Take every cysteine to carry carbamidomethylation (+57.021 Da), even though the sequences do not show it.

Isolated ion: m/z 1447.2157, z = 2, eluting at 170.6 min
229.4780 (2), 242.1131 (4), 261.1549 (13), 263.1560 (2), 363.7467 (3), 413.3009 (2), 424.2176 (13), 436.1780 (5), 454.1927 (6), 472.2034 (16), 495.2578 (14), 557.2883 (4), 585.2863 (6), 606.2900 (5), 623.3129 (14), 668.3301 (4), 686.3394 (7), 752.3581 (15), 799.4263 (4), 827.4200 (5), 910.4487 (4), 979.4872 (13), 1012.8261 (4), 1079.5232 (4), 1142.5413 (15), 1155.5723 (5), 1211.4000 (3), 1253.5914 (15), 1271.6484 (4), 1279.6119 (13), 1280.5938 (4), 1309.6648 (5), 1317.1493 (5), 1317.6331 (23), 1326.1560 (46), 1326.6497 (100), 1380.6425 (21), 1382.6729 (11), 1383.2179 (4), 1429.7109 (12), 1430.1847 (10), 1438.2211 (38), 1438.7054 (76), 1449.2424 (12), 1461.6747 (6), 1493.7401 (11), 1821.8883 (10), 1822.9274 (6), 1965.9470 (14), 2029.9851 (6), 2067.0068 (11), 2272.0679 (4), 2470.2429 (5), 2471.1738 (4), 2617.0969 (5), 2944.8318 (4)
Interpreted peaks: int. PGS 242.1131, y2+ 261.1549, y3+ 424.2176, int. PGSTE 472.2034, y4+ 495.2578, a6+ 557.2883, b6+ 585.2863, y5-NH3+ 606.2900, y5+ 623.3129, y6+ 752.3581, b8+ 827.4200, b9-H2O+ 910.4487, y8+ 979.4872, y9+ 1142.5413, b12-H2O+ 1155.5723, y10+ 1279.6119, b24++ 1317.1493, y24-NH3++ 1317.6331, y24++ 1326.1560, y24++ isotope 1326.6497, y11+ 1380.6425, y25++ 1382.6729, parent-H2O++ 1438.2211, parent-NH3++ 1438.7054, y12+ 1493.7401, y15+ 1821.8883, y17+ 1965.9470, y18+ 2067.0068, b23+ 2470.2429
Top candidate: ELPGSTELTGSTNLITHYNLEQAYNK
Est. probability: 0.99
Alternative assignments: none
Modifications: none
Precursor error: +0.9 ppm
Intensity explained: 78%
Cleavages seen: 16 of 25
Residues whose order the peaks leave open: P3-T6, E7-L8, G10-S11, T12-L14, N19-L20, N25-K26

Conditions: The sample was sourced from Homo sapiens. Recorded for this sample: strain: LoVo. The digest was prepared with trypsin. Peptides were fragmented with HCD.